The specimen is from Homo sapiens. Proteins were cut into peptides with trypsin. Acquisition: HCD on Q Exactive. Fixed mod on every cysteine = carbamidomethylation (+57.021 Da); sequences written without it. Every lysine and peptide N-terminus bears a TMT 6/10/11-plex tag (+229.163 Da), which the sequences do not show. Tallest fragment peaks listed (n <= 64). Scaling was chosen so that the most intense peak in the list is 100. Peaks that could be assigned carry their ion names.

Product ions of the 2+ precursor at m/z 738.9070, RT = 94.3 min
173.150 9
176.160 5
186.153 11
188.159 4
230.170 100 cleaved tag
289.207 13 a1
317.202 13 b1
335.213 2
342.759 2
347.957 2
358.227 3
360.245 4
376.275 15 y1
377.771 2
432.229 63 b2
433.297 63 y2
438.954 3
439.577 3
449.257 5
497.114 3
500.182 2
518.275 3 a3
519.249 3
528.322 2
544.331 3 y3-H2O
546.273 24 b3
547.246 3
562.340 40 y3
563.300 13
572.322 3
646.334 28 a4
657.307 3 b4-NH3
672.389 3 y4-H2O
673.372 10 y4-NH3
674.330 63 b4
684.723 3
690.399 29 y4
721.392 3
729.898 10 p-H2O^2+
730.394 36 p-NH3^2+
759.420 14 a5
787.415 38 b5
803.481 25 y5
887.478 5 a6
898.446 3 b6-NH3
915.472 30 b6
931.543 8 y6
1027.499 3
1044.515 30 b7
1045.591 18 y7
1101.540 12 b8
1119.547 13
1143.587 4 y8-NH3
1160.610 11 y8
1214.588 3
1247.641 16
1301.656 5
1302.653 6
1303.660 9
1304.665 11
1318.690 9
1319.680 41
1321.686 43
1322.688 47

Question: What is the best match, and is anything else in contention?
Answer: SDNQLQEGK, 99%

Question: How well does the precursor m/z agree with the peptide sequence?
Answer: Taking 738.9066 as the calculated m/z, the error equals +0.6 ppm.

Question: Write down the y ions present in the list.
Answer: y1, y2, y3, y4, y5, y6, y7 and y8.

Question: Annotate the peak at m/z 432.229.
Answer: m/z 432.229 is due to b2, that is, the first 2 residues (SD), charge 1+.

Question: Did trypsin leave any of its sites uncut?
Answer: Count: 0.